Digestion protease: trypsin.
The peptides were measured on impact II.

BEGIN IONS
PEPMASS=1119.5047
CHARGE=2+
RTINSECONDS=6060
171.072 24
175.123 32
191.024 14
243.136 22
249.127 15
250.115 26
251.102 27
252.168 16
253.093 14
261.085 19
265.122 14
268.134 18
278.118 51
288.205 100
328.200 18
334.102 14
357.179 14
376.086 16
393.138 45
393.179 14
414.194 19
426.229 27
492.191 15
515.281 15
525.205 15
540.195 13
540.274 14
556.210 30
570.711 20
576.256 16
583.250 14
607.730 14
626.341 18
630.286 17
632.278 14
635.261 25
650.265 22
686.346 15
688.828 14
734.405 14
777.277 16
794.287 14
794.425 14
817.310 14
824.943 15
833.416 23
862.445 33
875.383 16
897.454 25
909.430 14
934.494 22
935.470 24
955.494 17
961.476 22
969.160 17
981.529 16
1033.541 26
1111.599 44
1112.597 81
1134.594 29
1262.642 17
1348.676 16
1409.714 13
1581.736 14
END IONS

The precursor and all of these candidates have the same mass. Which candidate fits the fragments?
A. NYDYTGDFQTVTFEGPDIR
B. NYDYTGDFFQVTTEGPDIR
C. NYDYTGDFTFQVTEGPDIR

A, which is NYDYTGDFQTVTFEGPDIR.

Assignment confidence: very strong
Ions assigned: y1 = 175.12 | y2 = 288.21 | y6 = 686.35 | y7 = 833.42 | y9 = 1033.54 | y10 = 1134.59 | y11 = 1262.64 | y12 = 1409.71 | y14 = 1581.74 | b2 = 278.12 | b3 = 393.14 | b4 = 556.21 | y5-NH3 = 540.27 | b2-NH3 = 261.09 | a2 = 250.12